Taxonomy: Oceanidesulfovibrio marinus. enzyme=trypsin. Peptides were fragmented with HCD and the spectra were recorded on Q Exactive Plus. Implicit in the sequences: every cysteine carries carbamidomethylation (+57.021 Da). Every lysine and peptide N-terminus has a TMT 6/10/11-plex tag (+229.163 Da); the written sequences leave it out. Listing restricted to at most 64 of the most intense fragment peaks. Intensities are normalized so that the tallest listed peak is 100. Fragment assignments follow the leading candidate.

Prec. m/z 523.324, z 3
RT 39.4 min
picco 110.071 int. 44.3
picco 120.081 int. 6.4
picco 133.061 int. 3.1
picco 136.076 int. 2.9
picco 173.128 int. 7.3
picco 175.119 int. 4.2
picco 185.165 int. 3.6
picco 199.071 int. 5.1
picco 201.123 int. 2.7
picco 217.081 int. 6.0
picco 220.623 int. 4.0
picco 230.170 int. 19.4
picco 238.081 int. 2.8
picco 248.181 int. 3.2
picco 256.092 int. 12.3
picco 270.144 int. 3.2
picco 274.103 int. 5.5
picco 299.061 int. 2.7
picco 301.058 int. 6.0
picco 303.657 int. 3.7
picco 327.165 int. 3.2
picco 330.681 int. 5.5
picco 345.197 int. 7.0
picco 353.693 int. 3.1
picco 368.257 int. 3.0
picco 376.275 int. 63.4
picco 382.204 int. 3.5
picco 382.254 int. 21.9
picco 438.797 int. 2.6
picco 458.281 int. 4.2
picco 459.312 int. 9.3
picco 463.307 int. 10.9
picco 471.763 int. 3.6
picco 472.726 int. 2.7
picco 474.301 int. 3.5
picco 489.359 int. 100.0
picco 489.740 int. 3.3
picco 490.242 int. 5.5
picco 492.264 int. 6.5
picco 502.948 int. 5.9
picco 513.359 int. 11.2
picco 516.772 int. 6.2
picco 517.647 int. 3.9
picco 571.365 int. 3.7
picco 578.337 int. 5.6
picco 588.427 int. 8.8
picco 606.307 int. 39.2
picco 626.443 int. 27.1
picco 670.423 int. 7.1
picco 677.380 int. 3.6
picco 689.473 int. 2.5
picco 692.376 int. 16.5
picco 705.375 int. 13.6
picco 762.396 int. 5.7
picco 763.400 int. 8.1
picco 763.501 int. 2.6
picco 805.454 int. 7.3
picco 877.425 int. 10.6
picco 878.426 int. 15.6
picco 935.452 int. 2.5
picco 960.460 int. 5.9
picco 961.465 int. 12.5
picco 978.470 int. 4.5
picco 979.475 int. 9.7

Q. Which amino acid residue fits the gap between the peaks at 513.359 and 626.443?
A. Gap of 113.084 observed, consistent with residue mass 113.084 for leucine or isoleucine (L/I).

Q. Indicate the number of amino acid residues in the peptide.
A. Residues: 10.

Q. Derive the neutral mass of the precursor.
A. It is 1566.950 Da, since (m/z − 1.00728) × 3 gives that value.

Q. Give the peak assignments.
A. 110.071 = immonium H | 230.170 = cleaved tag | 376.275 = y1 | 382.254 = b5(2+) | 438.797 = b6(2+) | 463.307 = y2 | 471.763 = y6(2+) | 513.359 = b3 | 517.647 = precursor-17(3+) | 578.337 = y3 | 626.443 = b4 | 692.376 = y4 | 763.501 = b5 | 805.454 = y5

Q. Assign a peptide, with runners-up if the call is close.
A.
1) LGLLHLNDSK: 99%

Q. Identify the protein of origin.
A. Probable endonuclease 4 (nfo, A0ABX6NF91), residues 239 to 248.

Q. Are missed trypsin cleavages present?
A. None present.

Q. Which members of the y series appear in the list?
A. y1, y2, y3, y4, y5 and y6.